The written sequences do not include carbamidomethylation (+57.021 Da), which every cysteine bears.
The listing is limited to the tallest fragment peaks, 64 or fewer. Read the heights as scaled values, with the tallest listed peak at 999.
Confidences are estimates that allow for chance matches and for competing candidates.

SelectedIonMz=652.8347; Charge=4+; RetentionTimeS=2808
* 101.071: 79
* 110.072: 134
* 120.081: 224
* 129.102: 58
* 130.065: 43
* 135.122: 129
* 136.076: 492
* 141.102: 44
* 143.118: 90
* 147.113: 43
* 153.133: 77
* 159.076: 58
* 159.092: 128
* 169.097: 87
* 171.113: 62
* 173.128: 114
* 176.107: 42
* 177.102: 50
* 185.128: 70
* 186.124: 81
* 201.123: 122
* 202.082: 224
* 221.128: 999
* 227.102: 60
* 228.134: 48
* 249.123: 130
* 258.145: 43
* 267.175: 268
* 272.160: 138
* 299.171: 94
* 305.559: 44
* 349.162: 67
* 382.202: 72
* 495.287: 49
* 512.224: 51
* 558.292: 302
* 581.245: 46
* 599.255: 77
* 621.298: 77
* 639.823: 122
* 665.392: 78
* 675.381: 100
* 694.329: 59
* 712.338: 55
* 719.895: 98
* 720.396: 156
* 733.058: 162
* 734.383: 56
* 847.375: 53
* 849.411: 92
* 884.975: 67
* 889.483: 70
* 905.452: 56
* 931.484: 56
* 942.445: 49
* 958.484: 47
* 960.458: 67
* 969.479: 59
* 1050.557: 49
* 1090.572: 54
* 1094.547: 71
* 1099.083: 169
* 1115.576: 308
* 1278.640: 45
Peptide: TFPNHYSIVTGLYPESHGIIDNK[+6.0201] (confidence 0.99)
Modified residues: a heavy SILAC label on K23 | Error: +1.2 ppm | Matched intensity: 65% | Cleavages seen: 11 of 22 | Species: Mus musculus | Observed mass: 2607.310 Da | Residues whose order the peaks leave open: T1-F2, P3-S7, V9-L12, P14-E15, S16-H17, G18-I19
Peaks accounted for: 153.133: y1 | 267.175: y2 | 382.202: y3 | 495.287: y4 | 665.392: y6 | 889.483: y8 | 1115.576: y10 | 558.292: y10++ | 1278.640: y11 | 639.823: y11++ | 249.123: b2 | 847.375: b7 | 960.458: b8 | 135.122: y1-H2O | 942.445: b8-H2O | 221.128: a2 | 143.118: int(GL-CO) | 159.076: int(TG) | 171.113: int(GL) | 173.128: int(SI-CO) | 201.123: int(SI) | 227.102: int(PE) | 258.145: int(VTG) | 272.160: int(TGL) | 349.162: int(PNH) | 512.224: int(PNHY) | 599.255: int(PNHYS) | 621.298: int(PESHGI) | 712.338: int(PNHYSI) | 110.072: immonium H | 120.081: immonium F | 136.076: immonium Y

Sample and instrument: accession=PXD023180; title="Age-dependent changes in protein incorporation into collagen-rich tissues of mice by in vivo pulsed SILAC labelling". Sampled organism(s): Mus musculus. Sample conditions: treatment: pulsed SILAC heavy lysine diet. The digest was prepared with trypsin. Fragmentation technique: HCD.